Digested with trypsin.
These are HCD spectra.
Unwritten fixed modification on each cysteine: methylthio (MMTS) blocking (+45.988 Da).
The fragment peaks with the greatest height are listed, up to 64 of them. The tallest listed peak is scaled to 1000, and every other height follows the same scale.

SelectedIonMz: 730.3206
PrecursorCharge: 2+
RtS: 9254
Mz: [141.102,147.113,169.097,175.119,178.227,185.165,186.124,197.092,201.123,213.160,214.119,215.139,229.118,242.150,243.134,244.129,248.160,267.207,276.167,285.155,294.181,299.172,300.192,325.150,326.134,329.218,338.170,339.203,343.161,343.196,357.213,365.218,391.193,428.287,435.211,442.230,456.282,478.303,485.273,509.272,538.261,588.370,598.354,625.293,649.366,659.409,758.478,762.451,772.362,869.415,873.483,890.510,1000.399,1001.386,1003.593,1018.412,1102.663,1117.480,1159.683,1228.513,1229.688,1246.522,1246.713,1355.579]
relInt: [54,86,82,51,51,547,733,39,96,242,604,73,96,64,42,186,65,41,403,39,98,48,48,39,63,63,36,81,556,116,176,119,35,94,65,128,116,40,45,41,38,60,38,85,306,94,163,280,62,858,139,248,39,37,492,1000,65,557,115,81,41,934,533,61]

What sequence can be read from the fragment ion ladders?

The precursor sits at m/z 730.3206 with charge 2+, so the neutral mass is 1458.627 Da.

y series | from C-terminus | start H2O + H+ (19.018):
y1 175.119: +156.101 = R
y2 276.167: +101.048 = T
y3 391.193: +115.026 = D
y4 538.261: +147.068 = F
y5 625.293: +87.032 = S
y6 772.362: +147.069 = F
y7 869.415: +97.053 = P
y8 1018.412: +148.997 = C(+45.99)
y9 1117.480: +99.068 = V
y10 1246.522: +129.042 = E
Remainder from the last y ion to MH+: 213.11 = maybe G + R, or N + V; order not shown

b ladder (N-terminus first), start = proton (1.007):
b2 214.119: +213.112 = maybe G + R, or N + V; order not shown
b3 343.161: +129.042 = E
b4 442.230: +99.069 = V

From these steps alone: [gap 213.112]EVCPFSFDTR.

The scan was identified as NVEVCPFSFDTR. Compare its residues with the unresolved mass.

The gap of 213.112 is NV, calculated 213.111.
The whole peptide comes to 1458.627 Da, against 1458.627 measured.

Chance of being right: 0.99
Explained peaks: y1+ at 175.12, a2+ at 186.12, b2-NH3+ at 197.09, int(VE-CO) at 201.12, b2+ at 214.12, int(VE) at 229.12, y2+ at 276.17, b3-H2O+ at 325.15, b3-NH3+ at 326.13, b3+ at 343.16, y3+ at 391.19, y7++ at 435.21, b4+ at 442.23, y4+ at 538.26, y5+ at 625.29, y6+ at 772.36, y7+ at 869.42, y8-H2O+ at 1000.40, y8-NH3+ at 1001.39, y8+ at 1018.41, y9+ at 1117.48, y10-H2O+ at 1228.51, y10+ at 1246.52
Probably mixed in: VISGVLQLGNIAFK (2+, m/z 729.94): y1+ at 147.11, b2+ at 213.16, y2+ at 294.18, b3+ at 300.19, b4+ at 357.21, y3+ at 365.22, b5+ at 456.28, y4+ at 478.30, y6+ at 649.37, y7+ at 762.45, y8+ at 890.51, y9+ at 1003.59, y10+ at 1102.66, y11+ at 1159.68, y12+ at 1246.71